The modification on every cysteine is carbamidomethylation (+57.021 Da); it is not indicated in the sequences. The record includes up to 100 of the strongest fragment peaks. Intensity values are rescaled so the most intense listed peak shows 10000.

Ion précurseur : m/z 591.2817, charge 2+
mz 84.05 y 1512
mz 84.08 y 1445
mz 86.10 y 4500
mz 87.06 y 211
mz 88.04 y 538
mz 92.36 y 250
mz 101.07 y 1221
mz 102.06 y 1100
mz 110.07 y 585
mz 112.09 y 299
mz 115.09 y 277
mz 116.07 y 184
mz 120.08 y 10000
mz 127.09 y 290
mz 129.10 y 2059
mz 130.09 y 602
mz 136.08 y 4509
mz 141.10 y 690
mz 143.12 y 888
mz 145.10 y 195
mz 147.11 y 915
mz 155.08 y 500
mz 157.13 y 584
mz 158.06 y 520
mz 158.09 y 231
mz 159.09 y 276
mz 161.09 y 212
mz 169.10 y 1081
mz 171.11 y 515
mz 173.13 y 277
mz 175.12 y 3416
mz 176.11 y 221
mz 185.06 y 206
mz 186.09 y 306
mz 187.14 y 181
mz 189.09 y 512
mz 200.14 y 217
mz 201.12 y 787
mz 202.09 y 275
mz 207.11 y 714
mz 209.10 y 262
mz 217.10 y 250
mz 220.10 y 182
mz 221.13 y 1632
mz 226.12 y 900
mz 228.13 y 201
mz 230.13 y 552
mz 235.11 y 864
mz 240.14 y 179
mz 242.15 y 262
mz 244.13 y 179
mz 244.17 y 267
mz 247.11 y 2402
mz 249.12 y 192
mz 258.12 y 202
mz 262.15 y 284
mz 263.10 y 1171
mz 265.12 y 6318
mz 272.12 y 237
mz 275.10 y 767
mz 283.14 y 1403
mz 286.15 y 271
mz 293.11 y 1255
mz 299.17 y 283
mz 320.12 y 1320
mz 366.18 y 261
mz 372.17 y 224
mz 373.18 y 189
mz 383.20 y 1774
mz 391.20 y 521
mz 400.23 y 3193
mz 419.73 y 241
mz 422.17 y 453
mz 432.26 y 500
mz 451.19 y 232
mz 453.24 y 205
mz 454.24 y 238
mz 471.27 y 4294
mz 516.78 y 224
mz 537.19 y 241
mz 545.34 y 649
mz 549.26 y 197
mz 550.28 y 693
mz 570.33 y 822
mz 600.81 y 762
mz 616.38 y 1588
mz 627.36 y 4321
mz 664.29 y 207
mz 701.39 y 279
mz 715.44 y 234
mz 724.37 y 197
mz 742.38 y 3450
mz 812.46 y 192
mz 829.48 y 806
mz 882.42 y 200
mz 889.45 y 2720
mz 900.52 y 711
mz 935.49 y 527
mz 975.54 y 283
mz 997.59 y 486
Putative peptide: EYFDGVAPQR
Confidence: 0.99
Elemental formula: C53H76N14O17
Calculated mass: 1180.5513 Da
Precursor error: -2.1 ppm
Cleavages seen: 7 of 9
Neutral mass: 1180.549 Da
Annotated peaks: 84.05 Imm-E-H2O; 88.04 Imm-D; 101.07 Imm-Q; 102.06 a1; 112.09 Imm-R-NH3; 120.08 Imm-F; 136.08 Imm-Y; 141.10 internal AP-CO; 143.12 internal VA-CO; 158.09 y1-NH3; 169.10 internal AP; 171.11 internal VA; 175.12 y1; 226.12 internal PQ; 228.13 internal GVA; 235.11 internal FD-CO; 263.10 internal FD; 265.12 a2; 272.12 internal DGV; 275.10 b2-H2O; 286.15 y2-NH3; 293.11 b2; 320.12 internal FDG; 383.20 y3-NH3; 400.23 y3; 422.17 b3-H2O; 454.24 y4-NH3; 471.27 y4; 537.19 b4-H2O; 570.33 y5; 627.36 y6; 724.37 y7-H2O; 742.38 y7; 889.45 y8

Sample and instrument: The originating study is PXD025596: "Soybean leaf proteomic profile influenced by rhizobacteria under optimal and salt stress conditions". Sample origin: Glycine max. Recorded for this sample: material: leaf; setting: growth chamber, vermiculite; time: 28 days after planting. Proteins were cut into peptides with trypsin. Source instrument: Q Exactive HF.